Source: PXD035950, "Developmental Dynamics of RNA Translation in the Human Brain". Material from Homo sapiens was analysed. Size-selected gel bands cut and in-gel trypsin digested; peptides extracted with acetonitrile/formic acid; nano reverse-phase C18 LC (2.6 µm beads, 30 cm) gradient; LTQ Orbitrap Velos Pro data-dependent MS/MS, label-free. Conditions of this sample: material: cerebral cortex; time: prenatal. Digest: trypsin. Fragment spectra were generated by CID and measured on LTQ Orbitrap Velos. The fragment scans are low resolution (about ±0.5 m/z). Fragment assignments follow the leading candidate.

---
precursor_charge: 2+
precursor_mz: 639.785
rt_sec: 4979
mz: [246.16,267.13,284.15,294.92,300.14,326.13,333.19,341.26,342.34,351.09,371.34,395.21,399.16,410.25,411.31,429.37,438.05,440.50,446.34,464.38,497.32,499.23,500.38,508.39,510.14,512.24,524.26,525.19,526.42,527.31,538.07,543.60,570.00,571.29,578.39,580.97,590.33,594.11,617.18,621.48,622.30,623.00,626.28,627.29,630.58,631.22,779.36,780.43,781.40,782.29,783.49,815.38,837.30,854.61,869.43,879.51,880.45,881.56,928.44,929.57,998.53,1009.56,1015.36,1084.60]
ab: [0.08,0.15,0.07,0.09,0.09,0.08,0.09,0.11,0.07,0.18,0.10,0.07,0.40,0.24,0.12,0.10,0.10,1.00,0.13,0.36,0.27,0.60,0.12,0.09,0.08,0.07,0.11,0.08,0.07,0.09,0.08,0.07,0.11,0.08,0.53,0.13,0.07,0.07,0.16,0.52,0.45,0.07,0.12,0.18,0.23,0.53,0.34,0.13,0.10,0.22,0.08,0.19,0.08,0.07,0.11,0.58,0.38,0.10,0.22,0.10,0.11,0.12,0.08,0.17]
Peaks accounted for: y4 = 351.09, y5 = 464.38, y6 = 578.39, y8 = 782.29, y9 = 869.43, b3 = 410.25, b4 = 497.32, b7 = 815.38, b8 = 928.44, b9 = 1015.36, y3-18 = 246.16, y4-18 = 333.19, y5-18 = 446.34, b5-18 = 626.28, b9-17 = 998.53, b10-18 = 1084.60, a2 = 267.13, prec-18(2+) = 631.22, y8 13C = 783.49, b8 13C = 929.57
Plausible peptides:
1. FFDSFGNLSSAS - 0.99
Modified residues: none | Formula: C58H79N13O20 | Calculated mass: 1277.5564 Da | Bonds covered: 6 of 11 | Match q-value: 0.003 | Termini: one end was not made by the enzyme | Order not fixed by the main ion series: F1-D3, F5-G6, S10-S12